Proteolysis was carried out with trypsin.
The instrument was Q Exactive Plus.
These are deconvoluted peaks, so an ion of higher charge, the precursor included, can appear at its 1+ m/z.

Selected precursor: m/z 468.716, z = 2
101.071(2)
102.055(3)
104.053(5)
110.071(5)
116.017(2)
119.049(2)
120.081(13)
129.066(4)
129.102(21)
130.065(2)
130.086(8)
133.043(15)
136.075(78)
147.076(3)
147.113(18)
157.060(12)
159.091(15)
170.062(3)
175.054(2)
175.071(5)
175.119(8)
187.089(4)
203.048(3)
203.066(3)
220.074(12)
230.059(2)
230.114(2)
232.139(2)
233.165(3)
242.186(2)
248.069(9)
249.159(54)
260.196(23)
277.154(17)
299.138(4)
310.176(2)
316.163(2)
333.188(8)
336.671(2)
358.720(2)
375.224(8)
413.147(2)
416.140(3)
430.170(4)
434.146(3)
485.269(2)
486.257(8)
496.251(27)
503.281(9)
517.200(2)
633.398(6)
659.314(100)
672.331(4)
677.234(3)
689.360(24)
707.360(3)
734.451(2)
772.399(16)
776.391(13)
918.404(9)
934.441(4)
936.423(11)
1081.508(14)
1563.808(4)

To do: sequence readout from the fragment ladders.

Precursor neutral mass is 935.417 Da (m/z 468.716, charge state 2+).

y ions in order from the C-terminus, measured from water plus a proton (19.018):
y1 147.113: +128.095 = K
y2 260.196: +113.083 = L/I
y3 375.224: +115.028 = D
y4 503.281: +128.057 = Q
y5 689.360: +186.079 = W
y6 776.391: +87.031 = S
MH+ exceeds the last y ion by 160.03, corresponding to C(+57.02)

b ladder, starting at 1.007 for a proton, read from the N-terminus:
b2 248.069: +247.062 = a gap consistent with C(+57.02) + S
b3 434.146: +186.077 = W
b5 677.234: +243.088 = a gap consistent with D + Q, or E + N, or G + W
Beyond the last b ion, up to the whole peptide (MH+, less water): 241.18 = a gap consistent with K + L/I

Spectrum assigned to C[Carbamidomethyl]SWQDLK (calc. 935.417 Da). The ladders do not distinguish L from I.

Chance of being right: 99%
Explained peaks: 101.071 immonium Q, 129.102 y1-H2O, 130.086 y1-NH3, 133.043 a1, 147.113 y1, 159.091 immonium W, 220.074 a2, 230.059 b2-H2O, 242.186 y2-H2O, 248.069 b2, 260.196 y2, 336.671 y5-NH3++, 375.224 y3, 416.140 b3-H2O, 430.170 int. WQD, 434.146 b3, 485.269 y4-H2O, 486.257 y4-NH3, 503.281 y4, 517.200 int. SWQD, 672.331 y5-NH3, 677.234 b5, 689.360 y5, 776.391 y6, 936.423 p